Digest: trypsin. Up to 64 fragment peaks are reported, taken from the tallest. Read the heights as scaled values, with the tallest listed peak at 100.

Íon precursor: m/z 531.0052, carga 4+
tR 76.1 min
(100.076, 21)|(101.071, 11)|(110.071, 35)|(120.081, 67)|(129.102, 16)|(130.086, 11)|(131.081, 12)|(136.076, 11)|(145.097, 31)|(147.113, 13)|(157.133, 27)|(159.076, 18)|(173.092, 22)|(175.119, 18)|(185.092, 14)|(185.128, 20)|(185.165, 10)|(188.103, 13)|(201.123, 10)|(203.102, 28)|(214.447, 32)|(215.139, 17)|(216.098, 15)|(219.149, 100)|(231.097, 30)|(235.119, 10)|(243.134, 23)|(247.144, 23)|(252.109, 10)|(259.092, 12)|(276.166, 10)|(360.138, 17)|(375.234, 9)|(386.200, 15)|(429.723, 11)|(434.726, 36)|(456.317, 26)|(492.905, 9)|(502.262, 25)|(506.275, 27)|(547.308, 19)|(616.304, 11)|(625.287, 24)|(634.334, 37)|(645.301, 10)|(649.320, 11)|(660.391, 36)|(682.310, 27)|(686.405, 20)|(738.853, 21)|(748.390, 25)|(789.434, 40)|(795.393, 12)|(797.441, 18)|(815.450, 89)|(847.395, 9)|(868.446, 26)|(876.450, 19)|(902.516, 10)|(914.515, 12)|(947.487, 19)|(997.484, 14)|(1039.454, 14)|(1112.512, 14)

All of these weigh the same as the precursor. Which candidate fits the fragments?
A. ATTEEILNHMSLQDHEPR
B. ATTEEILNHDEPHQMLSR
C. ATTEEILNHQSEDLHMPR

It is B, ATTEEILNHDEPHQMLSR. Matched b and y ions per candidate: 9 for A, 16 for B and 9 for C.

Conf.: 0.99
Assigned peaks: imm(Q) at 101.071, imm(H) at 110.071, a2 at 145.097, b2 at 173.092, y1 at 175.119, int. TEE at 360.138, y3 at 375.234, y6^2+ at 386.200, y7^2+ at 434.726, y12^3+ at 492.905, y4 at 506.275, y10^2+ at 625.287, y5 at 634.334, b6 at 645.301, y11^2+ at 682.310, y12^2+ at 738.853, y13^2+ at 795.393, y7 at 868.446, y8 at 997.484, y9 at 1112.512